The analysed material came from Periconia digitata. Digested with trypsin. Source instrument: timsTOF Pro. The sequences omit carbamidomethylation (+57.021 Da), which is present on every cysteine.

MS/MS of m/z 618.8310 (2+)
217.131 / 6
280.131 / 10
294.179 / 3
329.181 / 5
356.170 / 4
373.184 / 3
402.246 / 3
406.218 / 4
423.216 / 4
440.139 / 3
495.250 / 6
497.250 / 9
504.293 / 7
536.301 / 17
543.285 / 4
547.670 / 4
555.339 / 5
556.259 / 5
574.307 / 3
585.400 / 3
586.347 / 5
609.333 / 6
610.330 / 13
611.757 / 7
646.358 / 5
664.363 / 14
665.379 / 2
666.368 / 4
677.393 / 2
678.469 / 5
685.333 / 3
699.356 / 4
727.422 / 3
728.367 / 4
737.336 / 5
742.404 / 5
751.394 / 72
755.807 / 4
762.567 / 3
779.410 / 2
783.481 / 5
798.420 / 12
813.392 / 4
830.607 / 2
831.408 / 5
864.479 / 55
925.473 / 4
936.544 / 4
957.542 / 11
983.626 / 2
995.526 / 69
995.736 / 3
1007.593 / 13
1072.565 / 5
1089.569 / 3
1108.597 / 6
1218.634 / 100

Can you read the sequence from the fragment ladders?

The precursor, m/z 618.8310 with charge state 2+, has neutral mass 1235.647 Da.

We read the y series from the C-terminus, starting from water plus a proton (19.018):
y2 294.179: +275.161 = maybe F + K; order not shown
y3 423.216: +129.037 = E
y4 536.301: +113.085 = L/I
y5 664.363: +128.062 = Q
y6 751.394: +87.031 = S
y7 864.479: +113.085 = L/I
y8 995.526: +131.047 = M
y9 1108.597: +113.071 = L/I
Intact peptide (MH+) less the final y ion: 128.06 = Q

What the steps support is QLMLSQLE<gap 275.161>; they leave the rest open. Any L could be I.

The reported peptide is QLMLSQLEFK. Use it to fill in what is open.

The gap of 275.161 is FK, calculated 275.163.
Its calculated mass is 1235.658 Da, and the precursor gives 1235.647.

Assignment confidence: 99%
Annotation:
294.179 → y2+
329.181 → internal LSQ
356.170 → b3-NH3+
373.184 → b3+
423.216 → y3+
536.301 → y4+
610.330 → prec-NH3++
646.358 → y5-H2O+
664.363 → y5+
751.394 → y6+
864.479 → y7+
925.473 → b8-H2O+
995.526 → y8+
1072.565 → b9-H2O+
1108.597 → y9+